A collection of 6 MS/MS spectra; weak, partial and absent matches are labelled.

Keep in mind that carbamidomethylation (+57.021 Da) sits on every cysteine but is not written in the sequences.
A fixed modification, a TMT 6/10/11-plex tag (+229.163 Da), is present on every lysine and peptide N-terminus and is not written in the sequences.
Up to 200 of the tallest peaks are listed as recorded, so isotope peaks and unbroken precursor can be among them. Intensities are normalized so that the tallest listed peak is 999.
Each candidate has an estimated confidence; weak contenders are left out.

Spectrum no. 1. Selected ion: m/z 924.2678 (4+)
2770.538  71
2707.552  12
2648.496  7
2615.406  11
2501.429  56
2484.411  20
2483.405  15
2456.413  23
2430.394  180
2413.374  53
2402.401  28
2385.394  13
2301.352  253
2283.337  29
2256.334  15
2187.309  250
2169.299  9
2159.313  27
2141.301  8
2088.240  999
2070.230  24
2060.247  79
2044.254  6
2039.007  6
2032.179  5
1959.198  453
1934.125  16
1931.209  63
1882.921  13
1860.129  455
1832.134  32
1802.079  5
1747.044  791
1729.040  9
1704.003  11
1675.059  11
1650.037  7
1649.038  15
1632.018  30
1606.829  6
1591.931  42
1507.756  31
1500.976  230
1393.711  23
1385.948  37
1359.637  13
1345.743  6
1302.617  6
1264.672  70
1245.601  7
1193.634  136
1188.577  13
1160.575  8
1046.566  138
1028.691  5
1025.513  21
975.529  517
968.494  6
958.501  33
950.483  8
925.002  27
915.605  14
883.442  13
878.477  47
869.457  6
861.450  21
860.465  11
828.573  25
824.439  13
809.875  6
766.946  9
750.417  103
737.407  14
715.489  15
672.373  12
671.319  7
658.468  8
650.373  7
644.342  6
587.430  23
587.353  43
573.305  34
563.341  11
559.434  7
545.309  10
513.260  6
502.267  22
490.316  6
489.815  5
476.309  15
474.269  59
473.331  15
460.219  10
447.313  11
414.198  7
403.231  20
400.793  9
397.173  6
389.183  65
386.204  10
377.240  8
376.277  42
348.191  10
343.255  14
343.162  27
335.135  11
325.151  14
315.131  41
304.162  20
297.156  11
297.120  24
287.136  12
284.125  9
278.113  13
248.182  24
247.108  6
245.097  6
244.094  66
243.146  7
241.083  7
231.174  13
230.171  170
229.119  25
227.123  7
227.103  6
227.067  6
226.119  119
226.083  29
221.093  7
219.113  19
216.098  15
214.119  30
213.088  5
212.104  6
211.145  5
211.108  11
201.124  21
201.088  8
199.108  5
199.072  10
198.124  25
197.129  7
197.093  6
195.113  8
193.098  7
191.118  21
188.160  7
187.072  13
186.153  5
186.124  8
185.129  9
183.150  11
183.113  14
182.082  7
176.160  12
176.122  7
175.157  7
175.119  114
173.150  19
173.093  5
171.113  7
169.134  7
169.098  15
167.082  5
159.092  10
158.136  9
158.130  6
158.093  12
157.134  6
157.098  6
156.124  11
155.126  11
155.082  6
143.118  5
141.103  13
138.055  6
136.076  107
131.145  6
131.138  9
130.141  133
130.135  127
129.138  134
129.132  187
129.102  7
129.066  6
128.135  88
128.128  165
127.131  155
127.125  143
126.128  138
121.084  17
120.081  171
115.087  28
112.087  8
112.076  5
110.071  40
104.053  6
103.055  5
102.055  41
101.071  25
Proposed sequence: KAGLSLKDMDLVEVNEAFAPQYLAVER
Match probability: 0.99
Intensity explained: 89% | Taxon: Homo sapiens | Order not shown by the fragments: none
Fragment matches: 101.07 -> imm. Q, 102.06 -> imm. E, 104.05 -> imm. M, 112.09 -> imm. R-NH3, 120.08 -> imm. F, 121.08 -> imm. F M+1, 126.13 -> reporter, 127.13 -> reporter, 127.13 -> reporter, 128.13 -> reporter, 128.14 -> reporter, 129.07 -> internal-AG, 129.13 -> reporter, 129.14 -> reporter, 130.14 -> reporter, 130.14 -> reporter, 131.14 -> reporter, 131.15 -> reporter, 136.08 -> imm. Y, 141.10 -> internal-AP-CO, 143.12 -> internal-GL-CO, 157.13 -> internal-LA-CO, 158.09 -> y1-NH3, 169.10 -> internal-AP, 171.11 -> internal-GL, 173.09 -> internal-EA-CO, 175.12 -> y1, 176.12 -> y1 M+1, 183.11 -> internal-LS-H2O, 185.13 -> internal-LA, 186.12 -> internal-VN-CO, 191.12 -> internal-AF-CO, 198.12 -> internal-PQ-CO, 201.09 -> internal-EA, 201.12 -> internal-LS, 214.12 -> internal-VN, 216.10 -> internal-NE-CO, 219.11 -> internal-AF, 226.08 -> internal-NE-H2O, 226.12 -> internal-PQ, 227.12 -> internal-PQ M+1, 229.12 -> internal-DL, 230.17 -> intact tag, 231.17 -> intact tag M+1, 244.09 -> internal-NE, 245.10 -> internal-NE M+1, 287.14 -> y2-NH3, 297.12 -> internal-NEA-H2O, 297.16 -> internal-APQ, 304.16 -> y2, 315.13 -> internal-NEA, 325.15 -> internal-EVN-H2O, 343.16 -> internal-EVN, 348.19 -> internal-YLA, 386.20 -> y3-NH3, 389.18 -> internal-PQY, 403.23 -> y3, 414.20 -> internal-VNEA, 460.22 -> internal-APQY, 474.27 -> y4, 502.27 -> internal-PQYL, 559.43 -> a1, 573.31 -> internal-PQYLA, 587.35 -> y5, 587.43 -> b1, 658.47 -> b2, 672.37 -> internal-PQYLAV, 715.49 -> b3, 750.42 -> y6, 828.57 -> b4, 860.47 -> y7-H2O, 861.45 -> y7-NH3, 878.48 -> y7, 915.61 -> b5, 958.50 -> y8-NH3, 975.53 -> y8, 1028.69 -> b6, 1046.57 -> y9, 1193.63 -> y10, 1264.67 -> y11, 1385.95 -> b7, 1393.71 -> y12, 1500.98 -> b8, 1507.76 -> y13, 1606.83 -> y14, 1632.02 -> b9, 1729.04 -> b10-H2O, 1747.04 -> b10, 1832.13 -> a11, 1860.13 -> b11, 1931.21 -> a12, 1959.20 -> b12, 2060.25 -> a13, 2070.23 -> b13-H2O, 2088.24 -> b13, 2159.31 -> a14, 2169.30 -> b14-H2O, 2187.31 -> b14, 2283.34 -> b15-H2O, 2301.35 -> b15, 2402.40 -> a16, 2413.37 -> b16-NH3, 2430.39 -> b16, 2483.41 -> b17-H2O, 2484.41 -> b17-H2O M+1, 2501.43 -> b17, 2648.50 -> b18

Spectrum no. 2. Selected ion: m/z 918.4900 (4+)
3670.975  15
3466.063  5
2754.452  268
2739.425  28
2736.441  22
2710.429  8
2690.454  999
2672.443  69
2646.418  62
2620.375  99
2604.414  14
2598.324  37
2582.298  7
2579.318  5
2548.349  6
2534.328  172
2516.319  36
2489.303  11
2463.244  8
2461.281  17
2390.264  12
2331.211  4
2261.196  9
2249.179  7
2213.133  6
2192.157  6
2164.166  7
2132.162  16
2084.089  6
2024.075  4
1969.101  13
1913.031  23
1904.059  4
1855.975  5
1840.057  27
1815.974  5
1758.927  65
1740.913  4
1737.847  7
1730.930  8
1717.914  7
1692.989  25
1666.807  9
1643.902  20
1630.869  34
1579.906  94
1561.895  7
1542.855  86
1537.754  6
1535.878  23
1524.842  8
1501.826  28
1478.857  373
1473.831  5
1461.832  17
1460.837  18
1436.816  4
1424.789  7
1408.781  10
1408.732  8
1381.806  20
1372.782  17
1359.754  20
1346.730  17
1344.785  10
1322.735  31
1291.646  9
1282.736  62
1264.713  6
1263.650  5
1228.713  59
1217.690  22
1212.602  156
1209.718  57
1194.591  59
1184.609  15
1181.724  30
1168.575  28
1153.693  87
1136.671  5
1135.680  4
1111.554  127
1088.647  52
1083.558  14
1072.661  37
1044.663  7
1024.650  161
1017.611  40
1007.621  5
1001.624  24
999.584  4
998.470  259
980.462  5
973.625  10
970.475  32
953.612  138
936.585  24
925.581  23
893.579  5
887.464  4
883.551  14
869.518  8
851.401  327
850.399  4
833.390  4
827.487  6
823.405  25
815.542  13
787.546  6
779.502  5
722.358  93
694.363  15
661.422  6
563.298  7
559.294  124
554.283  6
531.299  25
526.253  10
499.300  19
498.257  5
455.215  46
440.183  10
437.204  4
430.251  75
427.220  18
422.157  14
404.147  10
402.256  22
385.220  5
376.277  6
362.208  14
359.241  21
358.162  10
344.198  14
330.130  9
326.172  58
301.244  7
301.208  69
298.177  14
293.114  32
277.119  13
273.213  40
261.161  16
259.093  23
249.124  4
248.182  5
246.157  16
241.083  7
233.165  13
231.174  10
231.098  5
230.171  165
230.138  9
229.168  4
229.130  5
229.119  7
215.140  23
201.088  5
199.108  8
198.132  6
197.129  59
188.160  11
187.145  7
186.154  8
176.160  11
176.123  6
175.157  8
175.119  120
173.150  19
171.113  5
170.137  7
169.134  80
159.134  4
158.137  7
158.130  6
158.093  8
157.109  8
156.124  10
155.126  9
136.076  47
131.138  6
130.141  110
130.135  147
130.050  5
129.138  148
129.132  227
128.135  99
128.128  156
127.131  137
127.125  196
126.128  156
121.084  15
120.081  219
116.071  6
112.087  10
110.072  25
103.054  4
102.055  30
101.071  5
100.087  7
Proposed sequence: EKVWAHYEEQPVEEVMPVLEEKER
Match probability: 0.90
Intensity explained: 28% | Taxon: Homo sapiens | Order not shown by the fragments: E1-V3, V12-E13, P17-E21, K22-E23
Fragment matches: 101.07 -> imm. Q, 102.06 -> imm. E, 110.07 -> imm. H, 112.09 -> imm. R-NH3, 126.13 -> reporter, 127.13 -> reporter, 127.13 -> reporter, 128.13 -> reporter, 128.14 -> reporter, 129.13 -> reporter, 129.14 -> reporter, 130.14 -> reporter, 130.14 -> reporter, 131.14 -> reporter, 136.08 -> imm. Y, 157.11 -> y1-H2O, 158.09 -> y1-NH3, 175.12 -> y1, 176.12 -> y1 M+1, 230.17 -> intact tag, 231.17 -> intact tag M+1, 661.42 -> y3, 787.55 -> a3, 815.54 -> b3, 973.63 -> a4, 1001.62 -> b4, 1044.66 -> a5, 1072.66 -> b5, 1181.72 -> a6, 1209.72 -> b6, 1228.71 -> y8, 1291.65 -> y19-NH3^2, 1344.79 -> a7, 1359.75 -> y9, 1372.78 -> b7, 1473.83 -> a8, 1501.83 -> b8, 1630.87 -> b9, 1730.93 -> a10, 1740.91 -> b10-H2O, 1758.93 -> b10, 1815.97 -> y13, 1855.98 -> b11, 1913.03 -> y14, 2024.08 -> y15-NH3, 2084.09 -> b13, 2213.13 -> b14

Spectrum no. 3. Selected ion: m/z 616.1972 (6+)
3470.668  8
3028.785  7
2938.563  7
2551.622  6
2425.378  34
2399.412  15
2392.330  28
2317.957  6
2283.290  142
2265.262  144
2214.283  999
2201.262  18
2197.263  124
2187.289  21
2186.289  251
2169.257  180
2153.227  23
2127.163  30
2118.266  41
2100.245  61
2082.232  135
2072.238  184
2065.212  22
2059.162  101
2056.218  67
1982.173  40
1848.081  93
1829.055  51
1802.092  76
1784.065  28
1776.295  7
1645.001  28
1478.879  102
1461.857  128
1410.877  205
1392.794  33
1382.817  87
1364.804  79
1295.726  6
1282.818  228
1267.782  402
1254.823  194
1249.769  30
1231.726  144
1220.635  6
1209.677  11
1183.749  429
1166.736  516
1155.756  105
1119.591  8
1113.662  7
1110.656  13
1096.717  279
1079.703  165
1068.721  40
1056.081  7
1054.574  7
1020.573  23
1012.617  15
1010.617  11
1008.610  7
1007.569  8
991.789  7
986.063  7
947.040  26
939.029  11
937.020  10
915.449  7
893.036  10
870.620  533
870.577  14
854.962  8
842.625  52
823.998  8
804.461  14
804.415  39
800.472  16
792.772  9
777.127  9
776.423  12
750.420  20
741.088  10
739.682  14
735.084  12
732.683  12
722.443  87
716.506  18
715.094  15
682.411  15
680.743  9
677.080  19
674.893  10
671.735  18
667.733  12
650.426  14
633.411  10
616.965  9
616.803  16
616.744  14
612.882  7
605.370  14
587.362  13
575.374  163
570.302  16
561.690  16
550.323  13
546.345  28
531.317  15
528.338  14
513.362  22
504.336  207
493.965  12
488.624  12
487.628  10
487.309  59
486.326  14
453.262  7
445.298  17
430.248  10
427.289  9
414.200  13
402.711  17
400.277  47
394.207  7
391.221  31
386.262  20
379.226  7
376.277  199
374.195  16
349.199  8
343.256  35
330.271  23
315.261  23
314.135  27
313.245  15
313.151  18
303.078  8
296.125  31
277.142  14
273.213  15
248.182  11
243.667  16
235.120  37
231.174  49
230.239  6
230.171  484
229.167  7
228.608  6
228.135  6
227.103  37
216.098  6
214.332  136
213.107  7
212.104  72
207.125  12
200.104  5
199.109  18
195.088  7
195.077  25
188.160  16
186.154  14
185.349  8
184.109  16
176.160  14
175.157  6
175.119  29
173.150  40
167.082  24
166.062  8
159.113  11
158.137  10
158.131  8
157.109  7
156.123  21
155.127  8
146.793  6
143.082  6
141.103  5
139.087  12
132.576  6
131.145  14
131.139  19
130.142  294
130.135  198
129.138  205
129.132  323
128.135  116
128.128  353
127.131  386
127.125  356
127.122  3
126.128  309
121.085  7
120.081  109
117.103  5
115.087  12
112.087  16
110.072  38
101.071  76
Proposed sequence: LGIKPESVQPHRPTTNPNTSKFAQK
Match probability: 0.99
Intensity explained: 80% | Taxon: Homo sapiens | Order not shown by the fragments: P5-E6, P10-H11, R12-T15, P17-N18
Fragment matches: 101.07 -> imm. Q, 110.07 -> imm. H, 112.09 -> imm. R-NH3, 120.08 -> imm. F, 121.09 -> imm. F M+1, 126.13 -> reporter, 127.12 -> reporter, 127.13 -> reporter, 127.13 -> reporter, 128.13 -> reporter, 128.14 -> reporter, 129.13 -> reporter, 129.14 -> reporter, 130.14 -> reporter, 130.14 -> reporter, 131.14 -> reporter, 131.15 -> reporter, 184.11 -> internal-NP-CO, 199.11 -> internal-PT, 200.10 -> internal-AQ, 207.13 -> internal-PH-CO, 212.10 -> internal-NP, 213.11 -> internal-NP M+1, 216.10 -> internal-TN, 227.10 -> internal-PE, 228.14 -> internal-VQ, 230.17 -> intact tag, 231.17 -> intact tag M+1, 235.12 -> internal-PH, 296.13 -> internal-PES-H2O, 313.15 -> internal-TNP, 314.14 -> internal-PES, 315.26 -> a1, 343.26 -> b1, 376.28 -> y1, 391.22 -> internal-PHR, 400.28 -> b2, 414.20 -> internal-PTTN, 427.29 -> internal-SK-H2O, 445.30 -> internal-SK, 486.33 -> y2-H2O, 487.31 -> y2-NH3, 504.34 -> y2, 513.36 -> b3, 528.34 -> internal-TSK-H2O, 546.35 -> internal-TSK, 575.37 -> y3, 682.41 -> y8-H2O^2, 722.44 -> y4, 842.63 -> a4, 870.62 -> b4, 1068.72 -> a6, 1079.70 -> y5, 1096.72 -> b6, 1155.76 -> a7, 1166.74 -> y6, 1183.75 -> b7, 1249.77 -> y7-H2O, 1254.82 -> a8, 1267.78 -> y7, 1282.82 -> b8, 1364.80 -> y8-NH3, 1410.88 -> b9, 1461.86 -> y9-NH3, 1478.88 -> y9, 1645.00 -> b11, 1784.07 -> b12-NH3, 1982.17 -> b14-NH3, 2072.24 -> a15, 2082.23 -> b15-H2O, 2100.25 -> b15, 2186.29 -> a16, 2187.29 -> a16 M+1, 2197.26 -> b16-NH3, 2214.28 -> b16, 2265.26 -> y16-NH3, 2392.33 -> y17-H2O, 2425.38 -> b18

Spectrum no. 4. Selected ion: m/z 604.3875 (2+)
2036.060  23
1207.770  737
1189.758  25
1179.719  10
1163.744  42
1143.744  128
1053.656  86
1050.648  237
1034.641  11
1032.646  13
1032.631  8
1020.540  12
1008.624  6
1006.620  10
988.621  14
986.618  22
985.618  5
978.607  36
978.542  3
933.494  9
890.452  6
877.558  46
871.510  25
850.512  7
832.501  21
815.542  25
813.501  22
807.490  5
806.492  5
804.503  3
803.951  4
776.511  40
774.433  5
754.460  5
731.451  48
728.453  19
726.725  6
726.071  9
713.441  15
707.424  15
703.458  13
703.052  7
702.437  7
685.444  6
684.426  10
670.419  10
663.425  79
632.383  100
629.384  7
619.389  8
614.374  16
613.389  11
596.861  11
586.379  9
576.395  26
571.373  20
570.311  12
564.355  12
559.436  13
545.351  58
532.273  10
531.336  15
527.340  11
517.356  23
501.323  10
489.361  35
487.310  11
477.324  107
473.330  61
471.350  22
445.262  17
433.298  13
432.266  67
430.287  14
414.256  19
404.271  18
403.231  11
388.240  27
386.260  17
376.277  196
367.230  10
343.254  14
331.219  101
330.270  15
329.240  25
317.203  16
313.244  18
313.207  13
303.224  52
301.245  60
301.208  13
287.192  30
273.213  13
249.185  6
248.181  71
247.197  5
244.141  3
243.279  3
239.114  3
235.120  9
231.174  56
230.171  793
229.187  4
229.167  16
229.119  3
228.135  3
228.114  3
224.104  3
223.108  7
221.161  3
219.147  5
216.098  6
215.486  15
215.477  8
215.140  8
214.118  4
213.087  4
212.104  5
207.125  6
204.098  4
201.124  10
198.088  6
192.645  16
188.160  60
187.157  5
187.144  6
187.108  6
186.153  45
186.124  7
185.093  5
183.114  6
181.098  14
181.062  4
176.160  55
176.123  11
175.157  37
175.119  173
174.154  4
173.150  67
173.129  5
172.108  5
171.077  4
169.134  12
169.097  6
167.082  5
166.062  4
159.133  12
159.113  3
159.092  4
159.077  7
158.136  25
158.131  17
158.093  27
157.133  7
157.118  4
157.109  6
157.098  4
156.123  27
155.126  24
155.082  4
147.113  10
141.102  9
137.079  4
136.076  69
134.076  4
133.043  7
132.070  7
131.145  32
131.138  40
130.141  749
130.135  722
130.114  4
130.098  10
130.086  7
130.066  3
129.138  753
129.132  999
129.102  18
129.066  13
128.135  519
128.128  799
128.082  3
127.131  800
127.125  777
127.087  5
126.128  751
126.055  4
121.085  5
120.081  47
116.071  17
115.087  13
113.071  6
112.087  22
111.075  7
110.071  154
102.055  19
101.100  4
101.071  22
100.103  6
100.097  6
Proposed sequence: not identified

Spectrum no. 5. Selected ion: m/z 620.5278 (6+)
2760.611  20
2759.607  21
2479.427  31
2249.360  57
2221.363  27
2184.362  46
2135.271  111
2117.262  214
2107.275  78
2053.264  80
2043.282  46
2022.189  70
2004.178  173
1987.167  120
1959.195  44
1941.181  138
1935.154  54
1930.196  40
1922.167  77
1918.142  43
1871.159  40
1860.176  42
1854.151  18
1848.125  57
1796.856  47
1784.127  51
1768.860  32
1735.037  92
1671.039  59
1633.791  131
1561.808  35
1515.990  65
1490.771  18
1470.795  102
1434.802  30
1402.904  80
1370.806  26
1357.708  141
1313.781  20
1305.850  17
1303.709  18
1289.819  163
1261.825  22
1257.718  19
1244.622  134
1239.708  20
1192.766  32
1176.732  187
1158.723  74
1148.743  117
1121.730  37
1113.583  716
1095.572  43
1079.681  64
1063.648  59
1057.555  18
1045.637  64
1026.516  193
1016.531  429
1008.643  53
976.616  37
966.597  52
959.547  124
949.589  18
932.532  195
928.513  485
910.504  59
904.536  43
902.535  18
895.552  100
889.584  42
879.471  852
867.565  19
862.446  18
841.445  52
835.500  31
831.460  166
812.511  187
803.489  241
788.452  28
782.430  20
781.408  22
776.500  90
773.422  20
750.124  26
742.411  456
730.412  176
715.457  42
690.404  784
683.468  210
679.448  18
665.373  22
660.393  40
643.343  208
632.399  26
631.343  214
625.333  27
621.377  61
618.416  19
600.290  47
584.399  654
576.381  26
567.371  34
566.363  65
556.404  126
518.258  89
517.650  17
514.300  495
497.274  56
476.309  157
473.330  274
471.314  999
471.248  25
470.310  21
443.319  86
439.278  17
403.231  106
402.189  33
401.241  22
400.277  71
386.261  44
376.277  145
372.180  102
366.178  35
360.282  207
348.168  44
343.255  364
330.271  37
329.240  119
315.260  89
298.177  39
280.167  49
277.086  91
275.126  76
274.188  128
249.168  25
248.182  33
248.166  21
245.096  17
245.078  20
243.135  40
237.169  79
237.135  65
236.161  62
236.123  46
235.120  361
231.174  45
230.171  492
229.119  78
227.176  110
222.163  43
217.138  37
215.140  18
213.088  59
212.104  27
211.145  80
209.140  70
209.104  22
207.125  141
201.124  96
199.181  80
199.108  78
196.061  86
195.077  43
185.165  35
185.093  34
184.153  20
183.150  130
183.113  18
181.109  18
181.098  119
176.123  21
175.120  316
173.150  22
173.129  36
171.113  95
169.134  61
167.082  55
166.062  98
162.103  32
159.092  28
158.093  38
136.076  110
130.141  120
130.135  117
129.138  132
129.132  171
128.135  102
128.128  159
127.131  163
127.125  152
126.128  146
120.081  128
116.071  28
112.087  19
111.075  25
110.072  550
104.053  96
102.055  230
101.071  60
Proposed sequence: LQIVEM(ox)PLAHKLSSLIILMPHHVEPLER
Match probability: 0.99
Intensity explained: 61% | Taxon: Homo sapiens | Order not shown by the fragments: P7-A9, H10-K11, P25-E27
Fragment matches: 101.07 -> imm. Q, 102.06 -> imm. E, 104.05 -> imm. M, 110.07 -> imm. H, 111.08 -> imm. H M+1, 112.09 -> imm. R-NH3, 126.13 -> reporter, 127.13 -> reporter, 127.13 -> reporter, 128.13 -> reporter, 128.14 -> reporter, 129.13 -> reporter, 129.14 -> reporter, 130.14 -> reporter, 130.14 -> reporter, 158.09 -> y1-NH3, 173.13 -> internal-LS-CO, 175.12 -> y1, 176.12 -> y1 M+1, 181.11 -> internal-AH-CO, 183.11 -> internal-LS-H2O, 183.15 -> internal-PL-CO, 184.15 -> internal-PL-CO M+1, 199.18 -> internal-LI-CO, 201.12 -> internal-LS, 207.13 -> internal-PH-CO, 209.10 -> internal-AH, 209.14 -> internal-HV-CO, 211.15 -> internal-PL, 215.14 -> internal-LE-CO, 227.18 -> internal-LI, 229.12 -> internal-VE, 230.17 -> intact tag, 231.17 -> intact tag M+1, 235.12 -> internal-PH, 236.12 -> internal-PH M+1, 237.14 -> internal-HV, 243.14 -> internal-LE, 245.10 -> internal-M(ox)P, 275.13 -> internal-HH, 277.09 -> internal-EM(ox), 315.26 -> a1, 343.26 -> b1, 348.17 -> internal-HVE-H2O, 366.18 -> internal-HVE, 372.18 -> internal-PHH, 401.24 -> internal-LSSL, 443.32 -> a2, 471.25 -> internal-PHHV, 471.31 -> b2, 497.27 -> y4-NH3, 514.30 -> y4, 556.40 -> a3, 566.36 -> internal-AHK, 567.37 -> internal-AHK M+1, 584.40 -> b3, 600.29 -> internal-PHHVE, 625.33 -> y5-H2O, 643.34 -> y5, 679.45 -> internal-LAHK, 683.47 -> b4, 742.41 -> y6, 750.12 -> b16^3, 776.50 -> internal-PLAHK, 812.51 -> b5, 862.45 -> y7-NH3, 879.47 -> y7, 889.58 -> internal-PLAHKL, 895.55 -> b6-CH4SO, 959.55 -> b6, 1016.53 -> y8, 1095.57 -> y9-H2O, 1113.58 -> y9, 1239.71 -> y19^2, 1244.62 -> y10, 1313.78 -> b10-CH4SO, 1357.71 -> y11, 1470.80 -> y12, 1671.04 -> b11-CH4SO, 1735.04 -> b11, 1784.13 -> b12-CH4SO, 1848.13 -> b12, 1871.16 -> b13-CH4SO, 1918.14 -> b13-NH3, 1935.15 -> b13, 2004.18 -> b14-H2O, 2022.19 -> b14, 2107.28 -> a15, 2117.26 -> b15-H2O, 2135.27 -> b15, 2184.36 -> b16-CH4SO, 2759.61 -> y22, 2760.61 -> y22 M+1

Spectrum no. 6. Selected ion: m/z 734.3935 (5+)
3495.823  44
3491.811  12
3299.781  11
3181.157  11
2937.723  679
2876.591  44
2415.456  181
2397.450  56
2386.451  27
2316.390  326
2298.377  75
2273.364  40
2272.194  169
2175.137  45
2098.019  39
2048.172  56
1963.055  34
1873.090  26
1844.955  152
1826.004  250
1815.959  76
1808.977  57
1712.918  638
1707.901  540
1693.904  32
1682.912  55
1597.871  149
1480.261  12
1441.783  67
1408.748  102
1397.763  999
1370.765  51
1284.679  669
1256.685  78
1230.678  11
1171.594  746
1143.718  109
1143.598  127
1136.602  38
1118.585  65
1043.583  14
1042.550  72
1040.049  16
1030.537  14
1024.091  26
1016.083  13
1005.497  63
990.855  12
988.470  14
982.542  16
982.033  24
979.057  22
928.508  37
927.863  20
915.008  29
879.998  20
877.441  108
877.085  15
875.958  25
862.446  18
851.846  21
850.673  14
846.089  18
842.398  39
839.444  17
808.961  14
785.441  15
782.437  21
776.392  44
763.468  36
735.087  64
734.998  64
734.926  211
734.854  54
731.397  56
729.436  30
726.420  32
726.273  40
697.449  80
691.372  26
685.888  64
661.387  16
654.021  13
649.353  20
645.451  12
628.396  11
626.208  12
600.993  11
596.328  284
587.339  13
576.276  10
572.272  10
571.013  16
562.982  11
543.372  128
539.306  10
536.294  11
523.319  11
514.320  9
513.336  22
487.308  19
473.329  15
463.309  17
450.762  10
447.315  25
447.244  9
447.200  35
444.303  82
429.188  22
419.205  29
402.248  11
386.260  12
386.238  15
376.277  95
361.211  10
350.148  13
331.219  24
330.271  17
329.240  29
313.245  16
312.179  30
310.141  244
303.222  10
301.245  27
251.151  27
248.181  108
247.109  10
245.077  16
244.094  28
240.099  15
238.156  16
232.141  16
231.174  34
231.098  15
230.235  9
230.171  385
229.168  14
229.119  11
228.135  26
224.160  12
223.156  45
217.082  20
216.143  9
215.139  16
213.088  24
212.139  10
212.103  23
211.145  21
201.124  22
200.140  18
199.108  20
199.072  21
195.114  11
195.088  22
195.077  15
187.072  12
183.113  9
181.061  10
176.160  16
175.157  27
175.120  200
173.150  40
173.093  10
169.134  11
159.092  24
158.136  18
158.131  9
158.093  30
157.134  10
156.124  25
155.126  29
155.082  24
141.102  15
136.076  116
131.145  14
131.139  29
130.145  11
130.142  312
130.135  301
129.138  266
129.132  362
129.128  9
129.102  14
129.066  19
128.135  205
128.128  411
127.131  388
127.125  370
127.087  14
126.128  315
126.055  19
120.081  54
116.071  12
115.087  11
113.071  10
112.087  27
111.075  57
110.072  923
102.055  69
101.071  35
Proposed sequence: VANREENEILPPDHLNGVKLEMDGHLNR
Match probability: 0.90
Intensity explained: 53% | Taxon: Homo sapiens | Order not shown by the fragments: A2-N3, R4-E6, P11-N16, G17-V18, K19-E21, M22-D23, L26-N27
Fragment matches: 102.06 -> imm. E, 110.07 -> imm. H, 111.08 -> imm. H M+1, 112.09 -> imm. R-NH3, 126.13 -> reporter, 127.13 -> reporter, 127.13 -> reporter, 128.13 -> reporter, 128.14 -> reporter, 129.13 -> reporter, 129.13 -> reporter, 129.14 -> reporter, 130.14 -> reporter, 130.14 -> reporter, 130.15 -> reporter, 131.14 -> reporter, 131.15 -> reporter, 158.09 -> y1-NH3, 175.12 -> y1, 230.17 -> intact tag, 231.17 -> intact tag M+1, 301.25 -> a1, 310.14 -> internal-PPD, 329.24 -> b1, 350.15 -> internal-PDH, 402.25 -> y3, 447.20 -> internal-PPDH, 514.32 -> b3, 539.31 -> y4, 596.33 -> y5, 628.40 -> internal-NGVK, 782.44 -> b5-NH3, 842.40 -> y7, 928.51 -> b6, 1030.54 -> y16-NH3^2, 1042.55 -> b7, 1143.60 -> a8, 1171.59 -> b8, 1256.69 -> a9, 1284.68 -> b9, 1397.76 -> b10, 1441.78 -> y10, 1597.87 -> y12, 1693.90 -> y13-H2O

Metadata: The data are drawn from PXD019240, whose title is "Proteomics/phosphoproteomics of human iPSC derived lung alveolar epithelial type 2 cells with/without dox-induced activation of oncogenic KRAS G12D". Derived from Homo sapiens. Digestion was done with trypsin. Which instrument? Q Exactive HF-X. Charge deconvolution was applied to those fragments whose charge was readable.